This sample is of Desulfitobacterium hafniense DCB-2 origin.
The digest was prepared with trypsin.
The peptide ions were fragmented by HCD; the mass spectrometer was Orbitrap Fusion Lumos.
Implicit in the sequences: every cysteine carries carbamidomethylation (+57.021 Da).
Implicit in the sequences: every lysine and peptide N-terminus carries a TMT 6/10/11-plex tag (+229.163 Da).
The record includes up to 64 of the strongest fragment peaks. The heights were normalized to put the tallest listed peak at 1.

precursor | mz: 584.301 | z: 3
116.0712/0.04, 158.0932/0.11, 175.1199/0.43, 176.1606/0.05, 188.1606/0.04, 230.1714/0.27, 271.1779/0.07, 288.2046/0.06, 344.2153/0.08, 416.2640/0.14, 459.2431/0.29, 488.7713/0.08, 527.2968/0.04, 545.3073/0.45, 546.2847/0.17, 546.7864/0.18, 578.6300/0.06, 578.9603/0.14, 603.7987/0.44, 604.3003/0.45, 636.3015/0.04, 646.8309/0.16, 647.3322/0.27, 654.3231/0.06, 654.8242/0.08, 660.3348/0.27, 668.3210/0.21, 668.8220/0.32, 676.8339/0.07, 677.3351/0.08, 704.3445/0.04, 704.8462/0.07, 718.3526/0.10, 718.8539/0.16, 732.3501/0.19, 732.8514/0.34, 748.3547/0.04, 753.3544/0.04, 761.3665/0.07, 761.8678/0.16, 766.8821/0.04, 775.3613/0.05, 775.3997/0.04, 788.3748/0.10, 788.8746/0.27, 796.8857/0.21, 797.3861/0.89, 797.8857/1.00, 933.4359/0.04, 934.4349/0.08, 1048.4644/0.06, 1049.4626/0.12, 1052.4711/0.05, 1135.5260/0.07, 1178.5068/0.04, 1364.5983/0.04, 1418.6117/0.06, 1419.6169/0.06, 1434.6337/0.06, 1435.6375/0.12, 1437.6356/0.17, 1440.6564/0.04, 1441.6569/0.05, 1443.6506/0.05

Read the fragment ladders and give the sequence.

The precursor at m/z 584.301, charge 3+, has a neutral mass of 1749.881 Da.

The y ions, taken from the C-terminus, build up from water plus a proton (19.018):
y1 175.1199: +156.1021 = R
y2 288.2046: +113.0847 = L/I
y3 416.2640: +128.0594 = Q
y4 545.3073: +129.0433 = E
y5 660.3348: +115.0275 = D
y6 775.3613: +115.0265 = D
Delta mass, final y ion to intact peptide (MH+): 975.53 = an unassigned stretch

Beginning at a proton (1.007), read the b ions from the N-terminus:
b1 344.2153: +343.2080 = N with the terminal +229.16
b2 459.2431: +115.0278 = D

From b 459.2431, y 775.3613 and the neutral mass: 517.29 = a gap consistent with C(+57.02) + K(+229.16)

These singly charged ions give only part of the sequence: ND<gap 517.29>DDEQLR. L = Leu or Ile.

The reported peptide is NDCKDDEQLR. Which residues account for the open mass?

C(+57.02)K(+229.16) weighs 517.289, for the gap of 517.29.
The peptide's calculated mass is 1749.872 Da.

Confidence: 0.99
Peak assignments: 604.30 (b6 2+ isotope); 545.31 (y4); 603.80 (b6 2+); 175.12 (y1); 732.85 (b8 2+ isotope); 668.82 (b7 2+ isotope); 459.24 (b2); 660.33 (y5); 230.17 (intact tag); 668.32 (b7 2+); 732.35 (b8 2+); 546.79 (b5 2+ isotope); 546.28 (b5 2+); 646.83 (y8 2+); 416.26 (y3); 158.09 (y1-NH3); 344.22 (b1); 488.77 (b4 2+); 271.18 (y2-NH3); 578.63 (parent-NH3 3+); 288.20 (y2); 775.36 (y6); 748.35 (internal DCKD); 704.34 (y9 2+); 527.30 (y4-H2O)